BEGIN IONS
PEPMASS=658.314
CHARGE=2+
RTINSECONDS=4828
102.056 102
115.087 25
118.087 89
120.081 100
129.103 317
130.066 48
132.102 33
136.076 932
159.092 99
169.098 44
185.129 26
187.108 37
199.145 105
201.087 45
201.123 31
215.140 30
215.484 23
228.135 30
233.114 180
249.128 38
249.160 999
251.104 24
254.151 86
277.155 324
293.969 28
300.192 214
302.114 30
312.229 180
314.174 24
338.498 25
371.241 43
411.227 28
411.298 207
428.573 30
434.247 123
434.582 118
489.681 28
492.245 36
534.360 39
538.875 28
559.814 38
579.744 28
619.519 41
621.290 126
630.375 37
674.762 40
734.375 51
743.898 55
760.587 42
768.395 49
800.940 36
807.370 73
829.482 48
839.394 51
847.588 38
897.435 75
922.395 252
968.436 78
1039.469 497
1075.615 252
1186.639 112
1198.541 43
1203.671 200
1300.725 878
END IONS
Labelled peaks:
y1+ 118.087
y2+ 233.114
y6+ 839.394
y7+ 968.436
y8+ 1039.469
b2+ 277.155
b6+ 768.395
b7+ 897.435
b9+ 1198.541
a2+ 249.160
int(LA) 185.129
int(AE) 201.087
int(WD) 302.114
int(LAE) 314.174
int(AEKY) 492.245
Imm-E 102.056
Imm-Y 136.076
Imm-W 159.092
Match: YLAEKYEWDV
How sure: 99%
Chemical formula: C63H86N12O19
Intensity explained: 45%
Backbone bonds with an ion: 7 of 9
Source protein: Elongation factor 2 (EEF2, P13639)
Organism: Homo sapiens

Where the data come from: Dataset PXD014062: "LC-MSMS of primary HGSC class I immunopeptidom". The sample comes from Homo sapiens. Experimental condition: material: ovarian tumor tissue; clinical group: high-grade serous ovarian carcinoma; extract: MHC class I immunoprecipitated peptides (W6/32). Prep note: protease digestion skipped. For these measurements the instrument was Q Exactive HF.